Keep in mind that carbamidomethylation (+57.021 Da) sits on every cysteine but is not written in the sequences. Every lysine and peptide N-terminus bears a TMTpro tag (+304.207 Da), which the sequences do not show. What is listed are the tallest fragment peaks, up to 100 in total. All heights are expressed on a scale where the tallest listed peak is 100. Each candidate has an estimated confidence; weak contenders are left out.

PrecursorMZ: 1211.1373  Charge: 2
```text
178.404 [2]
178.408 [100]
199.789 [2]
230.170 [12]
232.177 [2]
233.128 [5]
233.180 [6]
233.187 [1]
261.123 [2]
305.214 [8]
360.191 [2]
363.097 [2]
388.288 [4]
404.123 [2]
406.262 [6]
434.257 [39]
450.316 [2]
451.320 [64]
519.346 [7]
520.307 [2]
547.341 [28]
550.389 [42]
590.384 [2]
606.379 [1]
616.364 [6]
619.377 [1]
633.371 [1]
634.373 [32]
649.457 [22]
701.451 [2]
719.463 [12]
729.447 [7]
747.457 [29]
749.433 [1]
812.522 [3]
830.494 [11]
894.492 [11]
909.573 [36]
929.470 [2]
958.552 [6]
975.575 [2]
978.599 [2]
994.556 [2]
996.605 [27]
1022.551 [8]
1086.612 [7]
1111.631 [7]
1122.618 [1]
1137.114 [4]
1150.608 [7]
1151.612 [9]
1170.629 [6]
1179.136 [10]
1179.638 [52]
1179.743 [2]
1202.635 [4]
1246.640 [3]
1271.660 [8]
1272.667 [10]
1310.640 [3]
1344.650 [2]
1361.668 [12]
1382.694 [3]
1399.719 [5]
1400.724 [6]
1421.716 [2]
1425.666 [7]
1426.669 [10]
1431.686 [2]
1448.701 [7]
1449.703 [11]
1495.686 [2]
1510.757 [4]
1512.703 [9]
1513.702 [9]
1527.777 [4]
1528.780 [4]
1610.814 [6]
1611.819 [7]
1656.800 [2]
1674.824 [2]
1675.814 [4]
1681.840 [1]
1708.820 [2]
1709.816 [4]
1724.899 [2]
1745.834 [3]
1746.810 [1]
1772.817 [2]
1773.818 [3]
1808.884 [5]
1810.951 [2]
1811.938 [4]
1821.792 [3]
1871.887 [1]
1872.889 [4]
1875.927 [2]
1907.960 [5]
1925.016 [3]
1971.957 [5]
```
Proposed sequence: EISIM[Oxidation]QQCDSPYVVK (confident)
Modified residues: oxidation on M5
Elemental formula: C93[13C]14H175N21[15N]4O33S2
Precursor mass error: +1.0 ppm
Intensity explained: 70%
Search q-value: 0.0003
Organism: Homo sapiens
Measured neutral mass: 2420.260 Da
Residues whose order the peaks leave open: none
Peak assignments: 233.128 [int. PY-CO], 261.123 [int. PY], 305.214 [tag ion], 360.191 [int. PYV], 363.097 [int. CDS], 404.123 [int. QCD], 406.262 [a1], 434.257 [b1], 451.320 [y1], 519.346 [a2], 547.341 [b2], 550.389 [y2], 606.379 [a3], 616.364 [b3-H2O], 634.373 [b3], 649.457 [y3], 719.463 [a4], 729.447 [b4-H2O], 747.457 [b4], 812.522 [y4], 830.494 [b5-CH4SO], 894.492 [b5], 909.573 [y5], 958.552 [b6-CH4SO], 978.599 [y6-H2O], 994.556 [a6], 996.605 [y6], 1022.551 [b6], 1086.612 [b7-CH4SO], 1111.631 [y7], 1122.618 [a7], 1150.608 [b7], 1151.612 [b7 13C], 1179.136 [p-CH4SO++], 1246.640 [b8-CH4SO], 1271.660 [y8], 1272.667 [y8 13C], 1310.640 [b8], 1361.668 [b9-CH4SO], 1382.694 [y9-NH3], 1399.719 [y9], 1400.724 [y9 13C], 1425.666 [b9], 1426.669 [b9 13C], 1448.701 [b10-CH4SO], 1449.703 [b10-CH4SO 13C], 1495.686 [b10-NH3], 1510.757 [y10-NH3], 1512.703 [b10], 1513.702 [b10 13C], 1527.777 [y10], 1528.780 [y10 13C], 1610.814 [y11-CH4SO], 1611.819 [y11-CH4SO 13C], 1656.800 [y11-H2O], 1674.824 [y11], 1708.820 [b12-CH4SO], 1772.817 [b12], 1773.818 [b12 13C], 1871.887 [b13]

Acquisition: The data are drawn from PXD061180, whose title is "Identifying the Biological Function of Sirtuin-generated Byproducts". Origin (species): Homo sapiens. Recorded for this sample: strain: HCT116; material: cell lysate; extract: soluble fraction after 48-58 °C heat gradient; multiplexed treatments: water control, O-acetyl-ADP-ribose, ADP-ribose, nicotinamide, NAD, AMP (1 mM each). The digesting enzyme was trypsin. Spectra were acquired by HCD fragmentation; the instrument was Orbitrap Fusion Lumos.